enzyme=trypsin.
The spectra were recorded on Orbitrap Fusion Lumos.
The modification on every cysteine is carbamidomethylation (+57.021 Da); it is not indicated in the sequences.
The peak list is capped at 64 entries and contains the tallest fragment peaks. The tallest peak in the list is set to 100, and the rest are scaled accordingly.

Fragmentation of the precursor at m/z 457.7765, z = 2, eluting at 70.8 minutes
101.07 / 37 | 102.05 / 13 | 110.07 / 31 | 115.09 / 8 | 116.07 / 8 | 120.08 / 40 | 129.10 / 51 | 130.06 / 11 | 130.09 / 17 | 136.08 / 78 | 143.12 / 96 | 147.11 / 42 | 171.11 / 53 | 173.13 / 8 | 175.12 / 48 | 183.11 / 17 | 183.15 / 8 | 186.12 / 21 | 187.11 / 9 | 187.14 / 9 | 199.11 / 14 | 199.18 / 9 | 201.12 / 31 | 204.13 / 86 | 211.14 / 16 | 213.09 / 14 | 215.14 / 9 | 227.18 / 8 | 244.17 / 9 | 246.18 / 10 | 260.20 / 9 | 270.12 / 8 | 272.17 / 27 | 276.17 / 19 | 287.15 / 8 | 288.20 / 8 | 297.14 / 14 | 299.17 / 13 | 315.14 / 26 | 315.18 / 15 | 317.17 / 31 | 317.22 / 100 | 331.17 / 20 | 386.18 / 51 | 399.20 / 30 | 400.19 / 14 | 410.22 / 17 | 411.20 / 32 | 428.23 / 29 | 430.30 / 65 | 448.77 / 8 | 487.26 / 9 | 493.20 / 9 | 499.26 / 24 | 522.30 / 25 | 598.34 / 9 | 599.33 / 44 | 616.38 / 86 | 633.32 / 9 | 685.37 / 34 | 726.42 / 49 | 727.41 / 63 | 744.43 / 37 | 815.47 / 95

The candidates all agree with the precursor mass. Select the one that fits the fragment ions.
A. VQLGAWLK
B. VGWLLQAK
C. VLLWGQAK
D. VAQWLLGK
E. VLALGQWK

D, that is, VAQWLLGK.

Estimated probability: 99%
Annotation: 317.22 = y3, 143.12 = a2, 815.47 = y7, 616.38 = y5, 204.13 = y2, 430.30 = y4, 727.41 = y6-NH3, 171.11 = b2, 129.10 = y1-H2O, 386.18 = int. AQW, 147.11 = y1, 744.43 = y6, 428.23 = int. QWL, 315.14 = int. QW, 499.26 = int. AQWL, 186.12 = y2-H2O, 130.09 = y1-NH3, 299.17 = b3, 598.34 = b5, 187.11 = y2-NH3, 199.18 = int. LL-CO, 287.15 = int. QW-CO, 227.18 = int. LL, 448.77 = parent-H2O 2+